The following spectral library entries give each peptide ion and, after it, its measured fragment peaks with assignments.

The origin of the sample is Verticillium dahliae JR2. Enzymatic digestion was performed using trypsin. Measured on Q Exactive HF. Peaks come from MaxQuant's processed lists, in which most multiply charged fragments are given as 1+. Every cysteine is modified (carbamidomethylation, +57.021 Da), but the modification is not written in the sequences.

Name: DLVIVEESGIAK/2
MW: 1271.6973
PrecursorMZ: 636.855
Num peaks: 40
129.102 6 y1-H2O
136.076 4
147.112 3 y1
175.118 7
185.165 19 int. LV-CO
187.145 6
197.129 14
200.102 6
200.139 3 y2-H2O
201.124 75 a2
213.160 11 int. LV
215.139 5
218.150 8 y2
229.119 100 b2
244.093 6
263.139 4
268.165 6
283.165 5
328.187 49 b3
343.162 11
388.256 6 y4
402.244 3
441.270 8 b4
475.288 15 y5
513.255 7
516.231 4
602.362 15
604.331 11 y6
615.296 8
626.335 9
701.429 10
733.376 26 y7
741.362 9
816.456 28
832.443 66 y8
854.445 14
945.525 56 y9
953.517 15
1044.584 14 y10
1066.597 13
Probability correct: 0.99